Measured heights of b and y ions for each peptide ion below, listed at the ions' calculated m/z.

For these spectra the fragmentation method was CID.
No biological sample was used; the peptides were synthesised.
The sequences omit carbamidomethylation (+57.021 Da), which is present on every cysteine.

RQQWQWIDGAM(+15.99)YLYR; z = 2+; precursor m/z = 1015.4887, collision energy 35
<pre>
285.167=2 b2
338.182=4 y2
413.226=7 b3
445.215=2 y7^2
451.266=4 y3
559.271=2 y9^2
571.281=21 b8^2
599.305=15 b4
614.330=14 y4
635.310=5 b10^2
652.311=1 y10^2
708.828=7 b11^2
716.340=4 y11^2
727.363=34 b5
761.365=2 y5
790.359=8 b12^2
809.380=3 y12^2
832.402=9 y6
846.901=4 b13^2
873.409=6 y13^2
889.424=517 y7
913.443=25 b6
928.433=6 b14^2
937.438=10 y14^2
1004.451=11 y8
1026.527=29 b7
1117.535=6 y9
1141.554=999 b8
1198.575=8 b9
1269.612=15 b10
1303.614=9 y10
1416.648=10 b11
1431.673=5 y11
1579.711=6 b12
1617.752=6 y12
1692.795=6 b13
1745.810=2 y13
1855.858=15 b14
1873.869=14 y14
</pre>

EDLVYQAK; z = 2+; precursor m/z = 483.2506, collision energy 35
<pre>
147.113=8 y1
218.150=54 y2
245.077=21 b2
304.674=3 y5^2
346.208=182 y3
358.161=27 b3
361.216=32 y6^2
457.229=53 b4
509.272=999 y4
608.340=127 y5
620.293=4 b5
721.424=48 y6
748.351=7 b6
819.388=5 b7
836.451=2 y7
</pre>

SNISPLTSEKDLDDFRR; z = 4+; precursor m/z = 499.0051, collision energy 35
<pre>
160.101=1 y3^3
166.114=3 y2^2
175.119=33 y1
198.443=2 y4^3
202.082=999 b2
236.786=3 y5^3
239.648=660 y3^2
274.480=4 y6^3
297.161=138 y4^2
315.166=391 b3
331.220=4 y2
355.521=14 y8^3
402.198=88 b4
411.217=185 y6^2
461.228=53 y11^3
468.730=90 y7^2
478.288=18 y3
529.280=3 b10^2
586.793=41 b11^2
593.315=7 y4
597.299=25 y9^2
612.335=13 b6
640.815=79 y10^2
643.335=20 b12^2
691.339=162 y11^2
700.849=56 b13^2
708.342=3 y5
713.383=11 b7
747.881=26 y12^2
758.362=356 b14^2
796.407=241 y13^2
800.415=3 b8
821.426=1 y6
839.923=34 y14^2
929.457=4 b9
1172.579=5 b11
</pre>

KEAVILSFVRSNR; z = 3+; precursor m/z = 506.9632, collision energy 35
<pre>
165.095=1 b3^2
175.119=15 y1
258.145=11 b2
266.651=2 y4^2
271.171=2 b5^2
289.162=5 y2
316.185=2 y5^2
329.182=10 b3
371.229=6 b7^2
376.194=9 y3
389.720=5 y6^2
428.250=12 b4
433.236=18 y7^2
489.778=57 y8^2
532.295=7 y4
541.334=11 b5
546.320=90 y9^2
572.348=10 b10^2
595.854=122 y10^2
631.363=364 y5
631.372=364 y11^2
654.419=9 b6
672.885=9 b12^2
695.894=999 y12^2
741.451=4 b7
778.432=4 y6
865.464=2 y7
888.519=1 b8
978.548=1 y8
987.587=1 b9
1091.632=1 y9
</pre>

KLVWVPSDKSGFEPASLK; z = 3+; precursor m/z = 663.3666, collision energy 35
<pre>
242.186=37 b2
258.163=20 y5^2
260.197=13 y2
264.171=1 b4^2
341.255=77 b3
347.229=22 y3
362.231=3 b6^2
396.219=11 y7^2
418.266=8 y4
424.729=2 y8^2
463.261=4 b8^2
468.245=32 y9^2
515.319=250 y5
527.308=147 b9^2
527.334=147 b4
532.293=150 y10^2
570.824=72 b10^2
589.806=35 y11^2
599.335=64 b11^2
626.402=411 b5
633.322=29 y12^2
644.361=109 y6
672.869=126 b12^2
681.849=954 y13^2
723.455=36 b6
731.383=388 y14^2
737.390=65 b13^2
785.917=6 b14^2
791.430=84 y7
810.487=26 b7
821.435=19 b15^2
824.422=567 y15^2
848.451=329 y8
864.951=115 b16^2
873.957=999 y16^2
921.493=152 b17^2
925.514=120 b8
930.499=961 y17^2
935.483=394 y9
1053.609=63 b9
1063.578=39 y10
1140.641=1 b10
1178.605=8 y11
1197.663=2 b11
1265.637=7 y12
1344.731=11 b12
1362.690=105 y13
1461.758=7 y14
1473.774=1 b13
</pre>

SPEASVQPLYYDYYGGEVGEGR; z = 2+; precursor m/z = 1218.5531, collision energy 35
<pre>
361.183=1 y3
385.172=18 b4
418.204=33 y4
472.204=17 b5
517.273=39 y5
571.272=38 b6
601.260=2 y11^2
646.315=18 y6
699.331=142 b7
703.337=33 y7
760.358=135 y8
764.323=3 y13^2
796.384=6 b8
820.865=1 y14^2
909.468=43 b9
923.422=109 y9
933.421=22 y16^2
982.955=2 y17^2
1061.990=11 y19^2
1072.531=95 b10
1086.485=170 y10
1175.037=5 y21^2
1201.512=144 y11
1235.594=28 b11
1350.621=59 b12
1364.575=315 y12
1513.685=31 b13
1527.639=183 y13
1640.723=39 y14
1676.748=48 b14
1733.769=12 b15
1737.776=999 y15
1790.791=6 b16
1865.834=177 y16
1919.833=19 b17
1964.902=44 y17
</pre>

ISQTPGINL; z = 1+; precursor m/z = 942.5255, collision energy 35
<pre>
329.182=2 b3
359.229=9 y3
416.250=2 y4
430.230=9 b4
513.303=999 y5
527.282=3 b5
584.304=20 b6
614.351=208 y6
697.388=273 b7
742.409=44 y7
811.431=163 b8
829.441=36 y8
</pre>

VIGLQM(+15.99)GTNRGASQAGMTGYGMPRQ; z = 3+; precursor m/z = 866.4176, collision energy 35
<pre>
270.181=13 b3
294.650=7 y5^2
303.178=7 y2
376.181=4 y6^2
383.265=46 b4
400.230=442 y3
404.692=3 y7^2
455.216=15 y8^2
511.324=40 b5
520.736=13 y9^2
531.271=145 y4
543.790=29 b10^2
549.247=18 y10^2
572.301=10 b11^2
584.766=22 y11^2
588.292=338 y5
607.819=47 b12^2
648.795=65 y12^2
651.335=30 b13^2
658.359=69 b6
692.311=104 y13^2
715.364=120 b14^2
715.381=120 b7
727.829=43 y14^2
750.883=506 b15^2
751.356=506 y6
756.340=24 y15^2
779.394=149 b16^2
808.377=447 y7
816.428=60 b8
834.391=349 y16^2
844.914=739 b17^2
891.412=81 y17^2
895.438=204 b18^2
909.425=349 y8
923.949=131 b19^2
930.471=16 b9
941.936=30 y18^2
970.447=217 y19^2
1005.480=308 b20^2
1033.991=177 b21^2
1040.465=117 y9
1043.964=306 y20^2
1086.572=94 b10
1097.487=411 y10
1099.511=999 b22^2
1107.994=315 y21^2
1143.594=18 b11
1148.038=19 b23^2
1164.536=37 y22^2
1168.524=219 y11
1193.047=667 y23^2
1214.631=104 b12
1226.088=86 b24^2
1249.589=16 y24^2
1296.582=30 y12
1301.663=29 b13
1383.614=46 y13
1429.722=19 b14
1454.651=20 y14
1500.759=10 b15
1511.673=9 y15
1557.780=10 b16
1688.821=4 b17
1882.865=2 y18
</pre>